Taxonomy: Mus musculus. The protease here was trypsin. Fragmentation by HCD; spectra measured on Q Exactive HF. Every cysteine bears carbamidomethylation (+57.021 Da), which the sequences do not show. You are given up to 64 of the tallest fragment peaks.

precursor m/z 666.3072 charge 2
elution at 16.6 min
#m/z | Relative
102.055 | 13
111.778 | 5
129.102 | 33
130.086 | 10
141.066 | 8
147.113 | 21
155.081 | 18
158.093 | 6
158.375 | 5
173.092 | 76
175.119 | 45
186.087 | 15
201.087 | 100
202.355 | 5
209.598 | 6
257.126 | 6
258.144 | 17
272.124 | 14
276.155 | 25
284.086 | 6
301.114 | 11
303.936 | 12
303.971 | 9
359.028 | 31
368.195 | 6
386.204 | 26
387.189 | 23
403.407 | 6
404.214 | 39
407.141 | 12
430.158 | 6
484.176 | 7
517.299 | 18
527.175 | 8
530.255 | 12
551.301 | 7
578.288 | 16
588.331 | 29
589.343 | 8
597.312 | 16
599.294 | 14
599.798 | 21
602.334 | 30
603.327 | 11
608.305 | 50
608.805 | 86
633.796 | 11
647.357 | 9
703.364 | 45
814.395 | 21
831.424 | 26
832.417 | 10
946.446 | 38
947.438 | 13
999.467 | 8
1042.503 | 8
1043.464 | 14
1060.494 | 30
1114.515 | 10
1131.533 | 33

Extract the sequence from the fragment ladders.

Precursor m/z 666.3072 at 2+ works out to 1330.600 Da neutral mass.

y series, reading in from the C-terminus, initial value water plus a proton (19.018):
y1 147.113: +128.095 = K
y2 276.155: +129.042 = E
y3 404.214: +128.059 = Q
y4 517.299: +113.085 = L/I
y5 588.331: +71.032 = A
y6 703.364: +115.033 = D
y7 831.424: +128.060 = Q
y8 946.446: +115.022 = D
y9 1060.494: +114.048 = N
y10 1131.533: +71.039 = A
MH+ minus the last y ion: 200.07 = a gap that fits A + E (order open)

b ions: N-terminus first, starting mass one proton (1.007):
b2 201.087: +200.080 = a gap that fits A + E (order open)
b3 272.124: +71.037 = A

Together the steps give [gap 200.080]ANDQDALQEK, with each open stretch written as its mass. Leu and Ile weigh the same, so both are written L.

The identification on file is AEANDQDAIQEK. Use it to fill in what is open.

AE weighs 200.080, for the gap of 200.080.
Whole peptide: calculated 1330.600 Da, measured 1330.600.

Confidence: confident, 99%
Labelled peaks:
* 102.055 = immonium E
* 129.102 = y1-H2O
* 130.086 = y1-NH3
* 147.113 = y1
* 158.093 = AN-CO internal
* 173.092 = a2
* 186.087 = AN internal
* 201.087 = b2
* 258.144 = y2-H2O
* 272.124 = b3
* 276.155 = y2
* 301.114 = AND internal
* 386.204 = y3-H2O
* 387.189 = y3-NH3
* 404.214 = y3
* 430.158 = EAND internal
* 517.299 = y4
* 588.331 = y5
* 703.364 = y6
* 814.395 = y7-NH3
* 831.424 = y7
* 946.446 = y8
* 1043.464 = y9-NH3
* 1060.494 = y9
* 1114.515 = y10-NH3
* 1131.533 = y10